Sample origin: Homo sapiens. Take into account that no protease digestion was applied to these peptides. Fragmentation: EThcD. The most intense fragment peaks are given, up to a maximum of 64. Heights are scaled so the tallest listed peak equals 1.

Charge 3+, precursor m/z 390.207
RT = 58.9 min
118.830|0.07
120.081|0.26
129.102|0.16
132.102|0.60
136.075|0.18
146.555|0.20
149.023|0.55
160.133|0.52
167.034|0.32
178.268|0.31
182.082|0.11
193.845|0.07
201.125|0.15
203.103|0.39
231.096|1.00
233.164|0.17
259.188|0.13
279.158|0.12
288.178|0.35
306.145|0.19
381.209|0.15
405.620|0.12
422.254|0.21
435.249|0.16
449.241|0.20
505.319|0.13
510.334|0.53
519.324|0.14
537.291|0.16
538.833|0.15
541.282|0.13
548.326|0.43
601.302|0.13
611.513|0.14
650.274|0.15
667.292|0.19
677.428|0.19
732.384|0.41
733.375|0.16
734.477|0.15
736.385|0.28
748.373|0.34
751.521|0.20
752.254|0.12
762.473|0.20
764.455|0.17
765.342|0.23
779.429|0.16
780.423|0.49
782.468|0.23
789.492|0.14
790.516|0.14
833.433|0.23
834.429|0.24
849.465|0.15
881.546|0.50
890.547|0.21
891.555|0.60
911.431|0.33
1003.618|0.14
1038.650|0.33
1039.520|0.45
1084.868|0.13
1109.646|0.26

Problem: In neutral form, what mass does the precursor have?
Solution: The neutral mass is 1167.599 Da, from (m/z − 1.00728) × 3.

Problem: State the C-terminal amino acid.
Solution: K, that is, lysine.

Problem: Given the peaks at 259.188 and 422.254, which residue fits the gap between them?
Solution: The difference is 163.066, which corresponds to tyrosine (Y), residue mass 163.063.

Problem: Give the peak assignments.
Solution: {"849.47": "y6", "259.19": "z2", "422.25": "z3", "732.38": "z5", "833.43": "z6", "541.28": "z8^2", "601.30": "c5", "748.37": "c6", "911.43": "c7", "1039.52": "c8", "129.10": "y1-18", "120.08": "Imm-F", "136.08": "Imm-Y", "834.43": "z6 isotope"}

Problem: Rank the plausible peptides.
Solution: ATFTYFYKK
P(correct): 98%
Also possible: none